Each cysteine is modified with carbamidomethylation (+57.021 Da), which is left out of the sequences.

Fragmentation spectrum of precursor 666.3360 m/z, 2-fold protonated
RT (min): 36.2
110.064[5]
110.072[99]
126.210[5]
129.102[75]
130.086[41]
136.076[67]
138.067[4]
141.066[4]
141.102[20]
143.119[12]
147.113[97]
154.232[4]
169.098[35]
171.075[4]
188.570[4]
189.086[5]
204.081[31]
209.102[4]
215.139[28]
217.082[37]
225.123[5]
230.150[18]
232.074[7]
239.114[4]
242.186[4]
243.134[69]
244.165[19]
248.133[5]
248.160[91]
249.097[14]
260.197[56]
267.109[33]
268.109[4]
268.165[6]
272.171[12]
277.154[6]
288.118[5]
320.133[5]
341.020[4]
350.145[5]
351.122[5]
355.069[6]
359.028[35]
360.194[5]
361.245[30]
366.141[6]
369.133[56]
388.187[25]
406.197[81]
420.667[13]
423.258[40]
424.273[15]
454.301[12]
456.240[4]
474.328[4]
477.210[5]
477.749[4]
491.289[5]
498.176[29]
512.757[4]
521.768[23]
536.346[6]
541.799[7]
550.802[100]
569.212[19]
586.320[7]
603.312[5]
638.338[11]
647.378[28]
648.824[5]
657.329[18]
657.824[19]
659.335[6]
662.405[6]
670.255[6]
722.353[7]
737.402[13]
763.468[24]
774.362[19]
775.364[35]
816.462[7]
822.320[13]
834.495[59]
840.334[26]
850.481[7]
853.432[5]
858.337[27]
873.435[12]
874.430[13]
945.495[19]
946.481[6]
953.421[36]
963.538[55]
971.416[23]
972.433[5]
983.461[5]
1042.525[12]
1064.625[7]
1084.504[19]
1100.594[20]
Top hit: CAHEATTSLLTK
P(correct): 99%
Modifications: only the fixed ones | Chemical formula: C55H94N16O20S | Calculated monoisotopic mass: 1330.6551 Da | Backbone bonds with an ion: 10 of 11 | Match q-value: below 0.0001 | Measured neutral mass: 1330.657 Da | Residues whose order the peaks leave open: T7-S8
Annotated peaks: 110.072 [Imm-H]; 129.102 [y1-H2O]; 130.086 [y1-NH3]; 147.113 [y1]; 171.075 [int(TS-H2O)]; 189.086 [int(TS)]; 204.081 [a2]; 209.102 [int(AH)]; 215.139 [int(LT)]; 230.150 [y2-H2O]; 232.074 [b2]; 239.114 [int(HE-CO)]; 248.160 [y2]; 249.097 [int(HE-H2O)]; 267.109 [int(HE)]; 351.122 [b3-H2O]; 361.245 [y3]; 369.133 [b3]; 420.667 [b8-H2O++]; 474.328 [y4]; 477.210 [b9-H2O++]; 498.176 [b4]; 541.799 [y10-H2O++]; 550.802 [y10++]; 569.212 [b5]; 586.320 [y11++]; 657.329 [prec-H2O++]; 657.824 [prec-NH3++]; 662.405 [y6]; 670.255 [b6]; 834.495 [y8]; 840.334 [b8-H2O]; 858.337 [b8]; 953.421 [b9-H2O]; 963.538 [y9]; 971.416 [b9]; 1084.504 [b10]; 1100.594 [y10]

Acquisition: The sample was taken from Drosophila melanogaster. Cleavage enzyme: trypsin. MS2 spectra: HCD, acquired on Q Exactive HF.